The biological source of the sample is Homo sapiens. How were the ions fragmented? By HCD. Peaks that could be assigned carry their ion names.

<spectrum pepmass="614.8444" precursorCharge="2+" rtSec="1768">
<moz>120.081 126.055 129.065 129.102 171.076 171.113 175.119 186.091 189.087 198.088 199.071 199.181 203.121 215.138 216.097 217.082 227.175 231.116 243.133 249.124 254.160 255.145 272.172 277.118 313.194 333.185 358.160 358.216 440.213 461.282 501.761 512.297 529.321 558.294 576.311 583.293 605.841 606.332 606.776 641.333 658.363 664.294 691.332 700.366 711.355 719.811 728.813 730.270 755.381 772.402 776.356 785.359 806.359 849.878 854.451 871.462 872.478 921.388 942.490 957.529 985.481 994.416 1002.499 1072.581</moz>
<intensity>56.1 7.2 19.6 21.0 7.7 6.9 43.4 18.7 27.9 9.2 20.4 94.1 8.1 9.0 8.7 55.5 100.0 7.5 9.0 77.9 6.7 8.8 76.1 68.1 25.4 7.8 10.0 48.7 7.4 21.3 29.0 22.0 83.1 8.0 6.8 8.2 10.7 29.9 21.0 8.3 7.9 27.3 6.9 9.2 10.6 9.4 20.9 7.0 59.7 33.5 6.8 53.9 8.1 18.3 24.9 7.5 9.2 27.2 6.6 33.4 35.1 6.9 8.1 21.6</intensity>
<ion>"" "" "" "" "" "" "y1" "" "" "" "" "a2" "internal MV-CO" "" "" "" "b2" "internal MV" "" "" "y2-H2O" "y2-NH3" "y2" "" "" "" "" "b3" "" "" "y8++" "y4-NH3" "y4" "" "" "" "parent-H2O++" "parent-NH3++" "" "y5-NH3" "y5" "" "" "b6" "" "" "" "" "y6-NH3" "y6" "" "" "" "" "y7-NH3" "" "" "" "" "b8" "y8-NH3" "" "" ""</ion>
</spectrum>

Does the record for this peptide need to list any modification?
None.

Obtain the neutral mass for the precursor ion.
By the relation M = (m/z − 1.00728) × 2, M is 1227.674 Da.

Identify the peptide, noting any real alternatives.
#1 LLMVNETRPR | 0.99

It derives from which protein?
Diphthine methyltransferase (DPH7, Q9BTV6), residues 175 to 184.

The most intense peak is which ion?
At m/z 227.175: b2, corresponding to the first 2 residues (LL), charge 1+.

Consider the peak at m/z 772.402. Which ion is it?
m/z 772.402 is labelled y6, which refers to the last 6 residues (NETRPR), charge 1+.